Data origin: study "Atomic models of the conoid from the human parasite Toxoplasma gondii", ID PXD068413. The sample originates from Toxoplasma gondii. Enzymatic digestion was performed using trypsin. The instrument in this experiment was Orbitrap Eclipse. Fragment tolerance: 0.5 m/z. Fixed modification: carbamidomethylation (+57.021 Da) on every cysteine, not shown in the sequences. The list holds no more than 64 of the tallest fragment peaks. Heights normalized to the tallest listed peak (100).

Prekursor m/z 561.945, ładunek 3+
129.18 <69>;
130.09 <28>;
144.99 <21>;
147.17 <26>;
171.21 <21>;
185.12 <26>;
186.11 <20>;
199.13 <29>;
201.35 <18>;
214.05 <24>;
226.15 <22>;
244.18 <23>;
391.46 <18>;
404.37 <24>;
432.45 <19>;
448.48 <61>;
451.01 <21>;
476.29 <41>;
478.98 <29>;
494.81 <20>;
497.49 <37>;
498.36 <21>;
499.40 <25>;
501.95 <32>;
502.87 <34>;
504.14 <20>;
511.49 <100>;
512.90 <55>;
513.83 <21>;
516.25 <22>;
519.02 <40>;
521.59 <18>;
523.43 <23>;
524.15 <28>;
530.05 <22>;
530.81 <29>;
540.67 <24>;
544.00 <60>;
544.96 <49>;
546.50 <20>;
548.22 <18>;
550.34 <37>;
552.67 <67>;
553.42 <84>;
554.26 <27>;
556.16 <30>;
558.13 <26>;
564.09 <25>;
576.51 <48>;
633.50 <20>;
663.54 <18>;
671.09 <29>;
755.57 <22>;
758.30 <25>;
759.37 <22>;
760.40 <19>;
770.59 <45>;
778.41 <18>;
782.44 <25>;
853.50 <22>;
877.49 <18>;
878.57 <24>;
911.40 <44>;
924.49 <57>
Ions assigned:
504.14 y10^2
778.41 y16^2
558.13 y5-H2O
519.02 y4 or b5
Proposed peptide: KGFVSSAEASSGGDKEK - 0.99
Modified residues: none; Formula: C70H114N20O28; Share of listed intensity explained: 5%; Backbone bonds with an ion: 2 of 16; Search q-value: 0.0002; Protein's organism: Toxoplasma gondii; Neutral mass: 1682.813 Da; Stretches of unproven order: G2-A7, E8-K17